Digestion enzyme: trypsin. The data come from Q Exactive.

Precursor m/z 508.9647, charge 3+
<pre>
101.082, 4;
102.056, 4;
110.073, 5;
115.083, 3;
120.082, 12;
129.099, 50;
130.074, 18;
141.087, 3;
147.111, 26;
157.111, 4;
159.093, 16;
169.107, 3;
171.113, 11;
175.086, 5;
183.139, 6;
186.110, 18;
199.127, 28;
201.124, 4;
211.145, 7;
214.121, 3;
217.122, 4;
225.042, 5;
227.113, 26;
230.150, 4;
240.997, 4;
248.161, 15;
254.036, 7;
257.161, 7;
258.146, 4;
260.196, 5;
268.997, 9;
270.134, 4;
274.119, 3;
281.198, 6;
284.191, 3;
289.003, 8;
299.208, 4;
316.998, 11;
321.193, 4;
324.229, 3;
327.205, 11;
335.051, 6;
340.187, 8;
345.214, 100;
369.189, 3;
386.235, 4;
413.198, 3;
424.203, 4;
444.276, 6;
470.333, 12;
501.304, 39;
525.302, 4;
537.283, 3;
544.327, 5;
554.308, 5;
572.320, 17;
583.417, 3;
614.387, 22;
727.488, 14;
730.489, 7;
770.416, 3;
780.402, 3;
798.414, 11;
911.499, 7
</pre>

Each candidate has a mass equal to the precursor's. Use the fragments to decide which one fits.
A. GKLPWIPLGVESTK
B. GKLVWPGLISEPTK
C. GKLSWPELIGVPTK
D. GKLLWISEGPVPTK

C; GKLSWPELIGVPTK. Matched ions (b and y): 3 for A, 4 for B, 11 for C and 5 for D.

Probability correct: 0.99
What each peak is: {"imm E": 102.06, "y1+": 147.11, "imm W": 159.09, "internal IG": 171.11, "internal LS": 201.12, "y2-H2O+": 230.15, "y2+": 248.16, "internal SW": 274.12, "b3-H2O+": 281.20, "b3+": 299.21, "y3-H2O+": 327.21, "internal PEL": 340.19, "y3+": 345.21, "b4+": 386.24, "y4+": 444.28, "y5+": 501.30, "a5+": 544.33, "b5-H2O+": 554.31, "b5+": 572.32, "y6+": 614.39, "a7+": 770.42, "b7-H2O+": 780.40, "b7+": 798.41, "b8+": 911.50}